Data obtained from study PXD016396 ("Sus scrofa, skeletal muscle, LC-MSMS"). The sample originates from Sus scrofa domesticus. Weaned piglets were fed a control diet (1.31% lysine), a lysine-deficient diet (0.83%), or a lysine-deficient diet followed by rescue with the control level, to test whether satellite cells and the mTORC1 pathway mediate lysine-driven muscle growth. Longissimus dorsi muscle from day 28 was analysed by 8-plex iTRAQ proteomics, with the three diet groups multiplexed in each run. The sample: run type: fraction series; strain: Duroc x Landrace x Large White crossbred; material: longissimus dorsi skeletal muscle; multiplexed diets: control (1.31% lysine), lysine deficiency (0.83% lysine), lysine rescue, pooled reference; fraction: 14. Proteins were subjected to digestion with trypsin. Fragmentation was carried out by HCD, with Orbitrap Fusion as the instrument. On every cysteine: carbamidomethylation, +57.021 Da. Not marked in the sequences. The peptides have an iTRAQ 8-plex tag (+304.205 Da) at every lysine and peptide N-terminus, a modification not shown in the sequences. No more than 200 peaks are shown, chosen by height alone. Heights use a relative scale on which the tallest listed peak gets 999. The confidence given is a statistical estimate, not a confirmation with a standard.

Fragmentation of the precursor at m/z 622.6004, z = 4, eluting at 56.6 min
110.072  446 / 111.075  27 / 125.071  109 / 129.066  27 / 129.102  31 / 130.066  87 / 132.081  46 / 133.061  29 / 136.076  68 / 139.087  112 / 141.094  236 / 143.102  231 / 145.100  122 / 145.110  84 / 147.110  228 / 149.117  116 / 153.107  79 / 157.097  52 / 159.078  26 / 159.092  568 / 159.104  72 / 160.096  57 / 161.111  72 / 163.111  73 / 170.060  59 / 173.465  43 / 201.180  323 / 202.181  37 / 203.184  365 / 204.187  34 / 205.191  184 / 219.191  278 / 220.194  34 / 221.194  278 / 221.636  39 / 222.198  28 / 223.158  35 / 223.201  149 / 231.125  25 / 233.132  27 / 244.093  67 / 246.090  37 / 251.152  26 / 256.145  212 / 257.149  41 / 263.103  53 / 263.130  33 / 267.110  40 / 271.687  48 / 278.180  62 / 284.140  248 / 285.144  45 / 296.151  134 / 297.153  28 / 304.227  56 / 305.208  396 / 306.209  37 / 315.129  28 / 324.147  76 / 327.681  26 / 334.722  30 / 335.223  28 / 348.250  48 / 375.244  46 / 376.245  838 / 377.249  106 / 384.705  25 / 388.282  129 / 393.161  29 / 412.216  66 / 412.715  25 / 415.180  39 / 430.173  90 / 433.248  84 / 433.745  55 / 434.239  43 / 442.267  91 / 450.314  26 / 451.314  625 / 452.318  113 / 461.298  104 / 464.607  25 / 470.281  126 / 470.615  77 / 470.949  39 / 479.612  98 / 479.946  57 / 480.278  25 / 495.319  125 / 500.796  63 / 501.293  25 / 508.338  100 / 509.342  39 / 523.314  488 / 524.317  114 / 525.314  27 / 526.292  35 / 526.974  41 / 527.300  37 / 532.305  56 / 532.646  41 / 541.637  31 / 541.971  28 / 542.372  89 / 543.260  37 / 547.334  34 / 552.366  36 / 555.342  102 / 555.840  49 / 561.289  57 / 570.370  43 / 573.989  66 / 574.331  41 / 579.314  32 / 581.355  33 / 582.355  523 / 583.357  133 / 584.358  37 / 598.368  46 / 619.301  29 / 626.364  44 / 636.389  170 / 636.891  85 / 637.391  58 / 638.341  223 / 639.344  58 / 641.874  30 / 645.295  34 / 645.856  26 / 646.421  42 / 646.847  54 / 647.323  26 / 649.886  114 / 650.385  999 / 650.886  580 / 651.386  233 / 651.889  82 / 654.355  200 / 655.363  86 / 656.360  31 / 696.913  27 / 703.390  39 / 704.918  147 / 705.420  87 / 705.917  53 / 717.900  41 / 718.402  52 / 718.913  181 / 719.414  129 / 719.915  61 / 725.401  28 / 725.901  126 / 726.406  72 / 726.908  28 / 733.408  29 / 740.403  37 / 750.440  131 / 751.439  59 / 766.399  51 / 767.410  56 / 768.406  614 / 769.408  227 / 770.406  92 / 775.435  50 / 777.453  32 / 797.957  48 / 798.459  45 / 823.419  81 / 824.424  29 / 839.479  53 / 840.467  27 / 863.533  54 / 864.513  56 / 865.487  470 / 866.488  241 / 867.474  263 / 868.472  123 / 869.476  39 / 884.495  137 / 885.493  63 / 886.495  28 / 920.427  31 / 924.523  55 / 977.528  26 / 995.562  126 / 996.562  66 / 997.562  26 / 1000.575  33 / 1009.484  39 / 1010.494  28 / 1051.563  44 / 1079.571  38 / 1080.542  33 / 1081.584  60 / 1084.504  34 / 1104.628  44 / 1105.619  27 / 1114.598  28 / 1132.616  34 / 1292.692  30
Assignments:
  650.385 b6++
  376.245 b1
  451.314 y1
  650.886 b6++ isotope
  159.092 immonium W
  582.355 y2
  523.314 b2
  865.487 y4
  110.072 immonium H
  867.474 b5
  284.140 internal WP
  866.488 y4 isotope
  651.386 b6++ 2nd isotope
  256.145 internal WP-CO
  654.355 b3
  718.913 b7++
  583.357 y2 isotope
  719.414 b7++ isotope
  495.319 a2
  868.472 b5 isotope
  524.317 b2 isotope
  452.318 y1 isotope
  377.249 b1 isotope
  479.612 b7+++
  655.363 b3 isotope
  433.248 y4++
  651.889 b6++ 3rd isotope
  573.989 b9+++
  719.915 b7++ 2nd isotope
  479.946 b7+++ isotope
  160.096 immonium W isotope
  433.745 y4++ isotope
  348.250 a1
  285.144 internal WP isotope
  626.364 a3
  1051.563 y5
  257.149 internal WP-CO isotope
  415.180 internal PWM
  869.476 b5 2nd isotope
  584.358 y2 2nd isotope
  246.090 internal MN
  777.453 internal MNVK
  541.637 b8+++
  641.874 b6-NH3++
  541.971 b8+++ isotope
  111.075 immonium H isotope
  480.278 b7+++ 2nd isotope
Interpretation: AFMNVKHWPWMK
P(correct): 0.99
Modifications: only the fixed ones | Chemical formula: C97[13C]21H179N28[15N]3O23S2 | Calculated monoisotopic mass: 2486.3847 Da | Bond coverage: 10 of 11 | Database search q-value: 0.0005 | Stretches of unproven order: N4-V5